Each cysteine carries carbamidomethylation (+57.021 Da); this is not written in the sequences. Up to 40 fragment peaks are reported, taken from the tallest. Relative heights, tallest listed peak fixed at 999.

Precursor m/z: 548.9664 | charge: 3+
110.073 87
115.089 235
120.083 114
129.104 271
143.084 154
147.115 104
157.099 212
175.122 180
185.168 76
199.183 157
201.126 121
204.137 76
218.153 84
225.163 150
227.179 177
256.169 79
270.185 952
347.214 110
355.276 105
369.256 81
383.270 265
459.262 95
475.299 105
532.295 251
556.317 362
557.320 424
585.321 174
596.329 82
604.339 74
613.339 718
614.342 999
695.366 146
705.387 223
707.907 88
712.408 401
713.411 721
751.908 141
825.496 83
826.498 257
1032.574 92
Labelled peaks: 110.073: Imm-H | 115.089: a2 | 129.104: y1-H2O | 143.084: b2 | 147.115: y1 | 201.126: y2-NH3 | 218.153: y2 | 256.169: b3 | 475.299: y5 | 585.321: y11 2+ | 604.339: y6 | 695.366: y13 2+ | 705.387: y7 | 751.908: y14 2+ | 1032.574: y10
Putative peptide: AAIGYHDLVTESGLAK
Est. probability: 0.99
PTMs: none
Formula: C73H117N19O24
Calculated monoisotopic mass: 1643.8519 Da
Precursor error: +15.5 ppm
Share of listed intensity explained: 23%
Order taken from the database: G4-Y5, D7-V9, S12-L14

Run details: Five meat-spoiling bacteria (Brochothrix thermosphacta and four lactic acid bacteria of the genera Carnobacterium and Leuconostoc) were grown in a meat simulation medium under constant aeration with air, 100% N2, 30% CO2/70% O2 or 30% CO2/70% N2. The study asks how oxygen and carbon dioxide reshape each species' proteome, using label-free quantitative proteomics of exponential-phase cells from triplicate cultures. Experimental condition: material: bacterial cells; medium: meat simulation medium; time: exponential growth phase. The digest was prepared with trypsin. The instrument was Q Exactive HF-X, and the fragmentation method was HCD.